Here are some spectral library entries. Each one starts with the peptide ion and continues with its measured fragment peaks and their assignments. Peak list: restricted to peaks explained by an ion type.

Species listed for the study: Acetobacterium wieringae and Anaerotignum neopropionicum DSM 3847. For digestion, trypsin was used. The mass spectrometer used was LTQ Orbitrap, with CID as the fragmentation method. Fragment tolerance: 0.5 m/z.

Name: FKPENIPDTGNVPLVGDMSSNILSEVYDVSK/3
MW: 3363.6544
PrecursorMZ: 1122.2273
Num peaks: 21
448.3 204 y4
611.4 228 y5
710.4 244 y6
729.5 212 b6
811.3 177 b15^2
839.4 215 y7
926.5 232 y8
1027.4 999 y19^2
1039.5 707 y9
1040.6 508 y9 iso1
1213.1 431 y23^2
1263.9 226 b24^2
1312.7 598 b12
1313.5 496 b12 iso1
1318.9 740 y25^2
1368.7 156 b26-H2O^2
1440.6 284 y13
1459.7 334 b27^2
1536.3 184 y29-H2O^2
1566.5 250 b29^2
1743.9 174 y16
Probability: 99%

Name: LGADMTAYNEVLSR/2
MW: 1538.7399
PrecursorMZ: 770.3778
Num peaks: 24
262.2 103 y2
357.2 82 b4
375.3 230 y3
474.3 192 y4
488.4 96 b5
571.2 185 b6-H2O
589.4 86 b6
603.4 116 y5
642.3 206 b7-H2O
660.2 128 b7
717.4 413 y6
761.3 529 p-H2O^2
805.3 115 b8-H2O
823.3 131 b8
880.5 892 y7
951.5 795 y8
1049.5 34 b10-NH3
1052.5 999 y9
1066.5 103 b10
1147.5 53 b11-H2O
1165.4 206 b11
1183.6 317 y10
1260.5 79 b12-H2O
1298.6 117 y11
Probability: 99%